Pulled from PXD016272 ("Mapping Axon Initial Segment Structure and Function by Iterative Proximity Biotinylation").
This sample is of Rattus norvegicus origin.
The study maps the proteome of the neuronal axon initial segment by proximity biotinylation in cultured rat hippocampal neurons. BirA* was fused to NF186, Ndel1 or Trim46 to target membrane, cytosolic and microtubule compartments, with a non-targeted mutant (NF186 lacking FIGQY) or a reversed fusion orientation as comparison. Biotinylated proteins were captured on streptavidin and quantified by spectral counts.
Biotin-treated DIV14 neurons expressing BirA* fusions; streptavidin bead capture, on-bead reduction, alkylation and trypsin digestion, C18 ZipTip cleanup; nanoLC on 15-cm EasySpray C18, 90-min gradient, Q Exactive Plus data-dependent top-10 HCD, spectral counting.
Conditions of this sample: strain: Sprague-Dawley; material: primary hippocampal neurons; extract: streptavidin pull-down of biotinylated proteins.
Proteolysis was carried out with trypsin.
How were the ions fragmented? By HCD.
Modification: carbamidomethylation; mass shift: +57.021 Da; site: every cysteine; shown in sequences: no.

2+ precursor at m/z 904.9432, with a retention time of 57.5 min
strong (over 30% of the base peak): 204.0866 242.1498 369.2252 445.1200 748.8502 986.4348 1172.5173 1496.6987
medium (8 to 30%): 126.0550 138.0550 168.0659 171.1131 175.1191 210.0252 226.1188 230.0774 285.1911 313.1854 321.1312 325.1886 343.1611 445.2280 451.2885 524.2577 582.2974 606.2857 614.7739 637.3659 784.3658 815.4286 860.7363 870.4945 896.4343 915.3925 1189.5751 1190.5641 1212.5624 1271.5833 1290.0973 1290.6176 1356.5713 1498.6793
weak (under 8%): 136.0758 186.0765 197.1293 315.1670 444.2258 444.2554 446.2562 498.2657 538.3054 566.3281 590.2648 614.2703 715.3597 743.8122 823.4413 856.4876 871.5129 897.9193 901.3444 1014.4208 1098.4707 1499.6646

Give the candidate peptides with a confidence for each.
VAAAPQVWAGCAEEPPR, probability 99%

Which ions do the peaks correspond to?
175.1191: y1 | 369.2252: y3 | 498.2657: y4 | 915.3925: y8 | 986.4348: y9 | 1172.5173: y10 | 1271.5833: y11 | 1496.6987: y13 | 748.8502: y13 2+ | 784.3658: y14 2+ | 171.1131: b2 | 242.1498: b3 | 313.1854: b4 | 538.3054: b6 | 637.3659: b7 | 823.4413: b8 | 285.1911: a4 | 896.4343: precursor-NH3 2+ | 226.1188: PQ internal | 325.1886: PQV internal

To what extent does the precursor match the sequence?
By calculation the m/z is 904.9411, which means an error of +2.4 ppm.